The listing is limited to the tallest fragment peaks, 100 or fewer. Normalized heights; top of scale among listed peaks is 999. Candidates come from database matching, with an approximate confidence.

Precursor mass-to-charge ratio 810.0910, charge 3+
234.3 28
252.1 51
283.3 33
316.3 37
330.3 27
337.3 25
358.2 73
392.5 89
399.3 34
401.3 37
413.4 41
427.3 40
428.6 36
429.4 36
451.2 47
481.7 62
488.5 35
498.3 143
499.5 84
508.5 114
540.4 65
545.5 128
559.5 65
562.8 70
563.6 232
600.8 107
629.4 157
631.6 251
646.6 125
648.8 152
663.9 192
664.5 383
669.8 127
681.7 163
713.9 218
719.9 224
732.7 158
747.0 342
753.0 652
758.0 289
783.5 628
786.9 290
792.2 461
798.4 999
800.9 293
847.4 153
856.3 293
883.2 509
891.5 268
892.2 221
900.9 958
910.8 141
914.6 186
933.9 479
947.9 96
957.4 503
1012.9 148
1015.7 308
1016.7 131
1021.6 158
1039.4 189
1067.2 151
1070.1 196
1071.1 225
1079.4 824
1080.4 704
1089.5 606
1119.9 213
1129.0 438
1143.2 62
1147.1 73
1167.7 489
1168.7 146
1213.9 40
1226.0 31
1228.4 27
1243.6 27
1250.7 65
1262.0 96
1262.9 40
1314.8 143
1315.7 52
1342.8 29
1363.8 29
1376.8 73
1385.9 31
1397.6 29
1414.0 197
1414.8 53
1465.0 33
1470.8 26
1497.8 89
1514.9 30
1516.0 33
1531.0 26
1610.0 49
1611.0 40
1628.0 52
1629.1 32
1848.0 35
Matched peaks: y2 +PK[+8.0142] = 252.1; y5 +PLT = 563.6; y6 +T = 664.5; y7(2+) +H = 401.3; y8 +L = 914.6; y9 +T = 1015.7; y9(2+) = 508.5; y11 +FV = 1262.0; y11(2+) = 631.6; y12 +D = 1376.8; y13(2+) +S = 732.7; y14(2+) +H = 800.9; y16(2+) +AQ = 900.9; y16(3+) = 600.8; y17(2+) +I = 957.4; y18(2+) +E = 1021.6; y18(3+) = 681.7; y19(2+) +D = 1079.4; y19(3+) = 719.9; y20(2+) +V = 1129.0; y20(3+) = 753.0; y21(3+) +T = 786.9; b6 = 629.4; b11 = 1167.7; b12 +F = 1314.8; b13 +V = 1414.0; b14 +T = 1514.9; b14(2+) = 758.0; b15 +L = 1628.0; b16(2+) +H = 883.2; b17(2+) +T = 933.9; b20(2+) +PLT = 1089.5; y5-H2O = 545.5; y6-H2O = 646.6; y7-H2O = 783.5; y14-H2O(2+) = 792.2; y20-H2O(2+) = 1119.9; b5-H2O = 498.3; b12-H2O(2+) = 648.8; b14-NH3 = 1497.8; b17-H2O = 1848.0; y9 13C = 1016.7; b11 13C = 1168.7; y11 13C = 1262.9; b12 13C = 1315.7; b13 13C = 1414.8; b14 13C = 1516.0; b15 13C = 1629.1
Likeliest peptide: ATVDEIAQHSDFVTLHTPLTPK[+8.0142] (0.99)
Theoretical neutral mass: 2427.2525 Da | Precursor error: -0.6 ppm | Explained intensity: 66% | Bonds covered: 17 of 21 | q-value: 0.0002 | From protein: D-3-phosphoglycerate dehydrogenase (serA, A0A0H3KDB7) | Taxon: Staphylococcus aureus | Order not fixed by the main ion series: A7-Q8, P18-T20, P21-K22

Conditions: Species sampled: Staphylococcus aureus subsp. aureus str. Newman. Conditions of this sample: strain: Newman; material: cells; medium: chemically defined medium without methionine; treatment: methionine addition after methionine deprivation; dose: 10 mM methionine. The digestion used trypsin. Expect fragment mass errors of up to 0.5 m/z.